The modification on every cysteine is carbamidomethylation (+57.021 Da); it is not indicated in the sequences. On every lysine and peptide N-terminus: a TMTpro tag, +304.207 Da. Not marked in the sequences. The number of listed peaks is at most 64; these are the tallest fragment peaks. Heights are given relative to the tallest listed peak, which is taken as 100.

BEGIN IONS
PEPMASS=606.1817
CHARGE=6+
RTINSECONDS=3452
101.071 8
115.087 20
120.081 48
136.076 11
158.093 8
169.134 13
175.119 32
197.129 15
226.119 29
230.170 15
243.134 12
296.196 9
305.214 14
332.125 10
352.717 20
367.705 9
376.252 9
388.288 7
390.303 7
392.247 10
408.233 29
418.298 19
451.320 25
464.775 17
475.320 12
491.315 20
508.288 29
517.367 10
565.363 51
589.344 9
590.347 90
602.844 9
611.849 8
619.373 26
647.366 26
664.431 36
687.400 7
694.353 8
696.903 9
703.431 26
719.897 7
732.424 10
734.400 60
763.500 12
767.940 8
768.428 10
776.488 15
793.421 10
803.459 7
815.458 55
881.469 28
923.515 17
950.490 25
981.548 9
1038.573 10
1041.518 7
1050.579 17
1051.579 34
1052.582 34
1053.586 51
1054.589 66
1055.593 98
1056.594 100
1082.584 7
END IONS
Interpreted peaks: {"305.214": "tag ion", "451.320": "y1+", "602.844": "b6-H2O++", "611.849": "b6++", "647.366": "b7++", "696.903": "b8++", "719.897": "y10++", "732.424": "b9++", "767.940": "b10++", "768.428": "y11++", "776.488": "y4+", "803.459": "b11++"}
Putative peptide: KPEDGSAVAAAPVVVPPPVEEAHPVEK - strong
Modifications: only the fixed ones
Molecular formula: C146[13C]21H270N34[15N]6O48
Precursor error: +0.6 ppm
Share of listed intensity explained: 10%
Cleavages seen: 10 of 26
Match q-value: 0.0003
Source protein: Dehydrin ERD14 (ERD14, P42763)
Organism: Arabidopsis thaliana
Order not fixed by the main ion series: K1-S6, P12-P16, P18-H23, P24-E26
Probably mixed in: LVGEYGLR [z=2] - y1+ 175.119, y4+ 508.288, b2+ 517.367, y6+ 694.353, b4+ 703.431, y7+ 793.421, b6+ 923.515

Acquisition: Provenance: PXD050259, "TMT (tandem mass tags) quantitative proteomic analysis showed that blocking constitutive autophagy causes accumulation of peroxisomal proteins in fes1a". The analysed material came from Arabidopsis thaliana. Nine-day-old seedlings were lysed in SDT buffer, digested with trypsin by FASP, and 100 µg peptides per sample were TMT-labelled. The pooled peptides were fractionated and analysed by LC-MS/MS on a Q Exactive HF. Sample details: material: seedlings; medium: MS solid medium. Enzyme: trypsin. Measured on Q Exactive HF (HCD).